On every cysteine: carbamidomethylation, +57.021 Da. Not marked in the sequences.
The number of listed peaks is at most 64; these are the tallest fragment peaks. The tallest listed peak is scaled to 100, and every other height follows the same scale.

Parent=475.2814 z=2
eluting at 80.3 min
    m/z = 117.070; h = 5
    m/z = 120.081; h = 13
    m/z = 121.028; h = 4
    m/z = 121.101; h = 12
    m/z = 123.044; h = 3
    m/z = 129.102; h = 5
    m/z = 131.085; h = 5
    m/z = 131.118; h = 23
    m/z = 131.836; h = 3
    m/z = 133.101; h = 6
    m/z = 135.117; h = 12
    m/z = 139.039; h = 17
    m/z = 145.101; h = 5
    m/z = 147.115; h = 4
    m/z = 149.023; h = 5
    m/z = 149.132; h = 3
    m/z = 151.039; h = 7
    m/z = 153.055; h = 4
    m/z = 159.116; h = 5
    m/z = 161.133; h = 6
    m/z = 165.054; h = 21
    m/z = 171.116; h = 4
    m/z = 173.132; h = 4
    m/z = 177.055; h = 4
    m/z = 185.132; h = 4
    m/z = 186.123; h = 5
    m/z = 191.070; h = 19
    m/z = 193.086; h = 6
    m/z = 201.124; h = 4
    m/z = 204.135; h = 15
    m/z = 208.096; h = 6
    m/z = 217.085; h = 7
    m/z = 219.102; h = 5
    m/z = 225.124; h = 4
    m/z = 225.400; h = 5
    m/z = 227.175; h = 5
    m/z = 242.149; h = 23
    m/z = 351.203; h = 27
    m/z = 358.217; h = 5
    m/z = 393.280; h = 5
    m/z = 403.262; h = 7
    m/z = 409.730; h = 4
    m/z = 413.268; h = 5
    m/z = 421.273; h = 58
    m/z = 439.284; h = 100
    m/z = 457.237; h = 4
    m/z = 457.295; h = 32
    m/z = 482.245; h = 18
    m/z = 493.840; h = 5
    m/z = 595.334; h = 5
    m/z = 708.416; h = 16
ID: LQLIMFGK
Certainty: 99%
Elemental formula: C45H76N10O10S | Bond coverage: 6 of 7 | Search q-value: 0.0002 | Species: Solanum lycopersicum | Order not shown by the fragments: L1-Q2
Peak identities: y3 351.203; b2 242.149; y4 482.245; y6 708.416; y2 204.135; imm F 120.081; y1-H2O 129.102; y2-H2O 186.123; y5 595.334; internal LIM 358.217; y1 147.115; b2-NH3 225.124

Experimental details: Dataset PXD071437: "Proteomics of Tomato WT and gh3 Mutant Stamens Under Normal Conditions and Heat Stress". The sample was obtained from Solanum lycopersicum. Conditions of this sample: strain: Micro-Tom; material: stamens from 10 mm floral buds. The protein sample was treated with trypsin for digestion. Mass spectrometer used: Q Exactive.